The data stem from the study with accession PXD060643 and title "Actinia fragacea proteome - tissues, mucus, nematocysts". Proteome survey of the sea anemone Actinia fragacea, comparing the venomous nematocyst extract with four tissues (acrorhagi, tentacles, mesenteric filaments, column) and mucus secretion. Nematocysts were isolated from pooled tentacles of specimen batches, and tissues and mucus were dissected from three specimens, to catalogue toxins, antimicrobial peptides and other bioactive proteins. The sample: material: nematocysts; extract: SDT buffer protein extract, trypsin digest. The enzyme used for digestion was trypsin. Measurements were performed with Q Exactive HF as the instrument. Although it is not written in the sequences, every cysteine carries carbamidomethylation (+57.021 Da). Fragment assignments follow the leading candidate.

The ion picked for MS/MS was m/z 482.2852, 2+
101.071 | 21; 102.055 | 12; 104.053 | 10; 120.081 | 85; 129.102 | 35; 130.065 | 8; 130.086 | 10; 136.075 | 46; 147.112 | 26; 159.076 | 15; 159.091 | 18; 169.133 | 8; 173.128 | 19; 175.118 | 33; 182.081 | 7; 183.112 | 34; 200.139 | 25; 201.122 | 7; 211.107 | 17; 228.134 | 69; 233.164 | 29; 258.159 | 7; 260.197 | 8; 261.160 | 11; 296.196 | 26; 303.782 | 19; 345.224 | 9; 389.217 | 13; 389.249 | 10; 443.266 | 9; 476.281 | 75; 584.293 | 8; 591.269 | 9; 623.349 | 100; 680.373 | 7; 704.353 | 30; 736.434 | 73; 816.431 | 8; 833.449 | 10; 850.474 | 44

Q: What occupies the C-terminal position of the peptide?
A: R, arginine.

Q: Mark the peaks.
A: 175.118 -> y1, 389.249 -> y3, 476.281 -> y4, 623.349 -> y5, 736.434 -> y6, 850.474 -> y7, 228.134 -> b2, 833.449 -> y7-NH3, 211.107 -> b2-NH3, 200.139 -> a2, 233.164 -> int. LF-CO, 261.160 -> int. LF, 120.081 -> Imm-F

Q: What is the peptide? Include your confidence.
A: LNLFSTIR
Posterior probability: 99%
Alternatives: none in contention

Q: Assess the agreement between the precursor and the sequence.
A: Using the theoretical m/z of 482.2847, one obtains an error of +1.0 ppm.

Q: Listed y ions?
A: y1, y3, y4, y5, y6 and y7.

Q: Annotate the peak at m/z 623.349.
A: The signal at m/z 623.349 corresponds to y5, namely the last 5 residues (FSTIR), charge 1+.